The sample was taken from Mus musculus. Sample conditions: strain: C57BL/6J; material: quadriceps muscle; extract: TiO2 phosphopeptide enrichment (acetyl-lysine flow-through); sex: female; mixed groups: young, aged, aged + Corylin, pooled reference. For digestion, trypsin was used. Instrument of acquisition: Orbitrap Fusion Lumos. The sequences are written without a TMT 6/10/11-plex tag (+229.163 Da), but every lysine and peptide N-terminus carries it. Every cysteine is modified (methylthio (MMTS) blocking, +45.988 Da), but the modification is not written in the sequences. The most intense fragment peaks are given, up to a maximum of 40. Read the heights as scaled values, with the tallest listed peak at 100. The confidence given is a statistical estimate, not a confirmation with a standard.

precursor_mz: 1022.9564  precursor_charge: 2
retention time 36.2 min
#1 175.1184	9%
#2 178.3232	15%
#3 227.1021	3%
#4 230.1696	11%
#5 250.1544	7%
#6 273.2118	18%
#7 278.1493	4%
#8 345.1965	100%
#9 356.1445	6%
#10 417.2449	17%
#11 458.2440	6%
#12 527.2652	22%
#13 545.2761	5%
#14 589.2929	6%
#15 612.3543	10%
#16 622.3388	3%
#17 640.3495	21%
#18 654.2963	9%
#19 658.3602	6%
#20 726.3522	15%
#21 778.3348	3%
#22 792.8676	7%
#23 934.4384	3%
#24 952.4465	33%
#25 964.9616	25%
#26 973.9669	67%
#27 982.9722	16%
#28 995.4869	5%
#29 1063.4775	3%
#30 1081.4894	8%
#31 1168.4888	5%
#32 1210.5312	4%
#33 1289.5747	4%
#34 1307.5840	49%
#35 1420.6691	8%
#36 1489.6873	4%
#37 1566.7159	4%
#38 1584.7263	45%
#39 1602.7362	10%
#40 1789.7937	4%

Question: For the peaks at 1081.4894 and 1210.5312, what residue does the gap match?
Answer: The peaks are 129.0418 apart, matching glutamate (E) with residue mass 129.0426.

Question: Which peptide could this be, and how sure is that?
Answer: MPS[Phospho]IPEEPEHGDLER 0.99

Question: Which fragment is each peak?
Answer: 973.97 is precursor-H3PO4^2, 1307.58 is y11, 952.45 is y8, 417.24 is y3, 726.35 is y6, 230.17 is whole tag, 175.12 is y1, 654.30 is y11^2, 1420.67 is y12, 1081.49 is y9, 356.14 is int(PEE), 589.29 is y5, 1489.69 is y13-H3PO4, 1210.53 is y10, 1289.57 is y11-H2O, 1063.48 is y9-H2O, 934.44 is y8-H2O

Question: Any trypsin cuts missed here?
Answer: No missed cleavages.

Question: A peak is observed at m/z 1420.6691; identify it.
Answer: The signal at m/z 1420.6691 is annotated y12: the last 12 residues (IPEEPEHGDLER), charge 1+.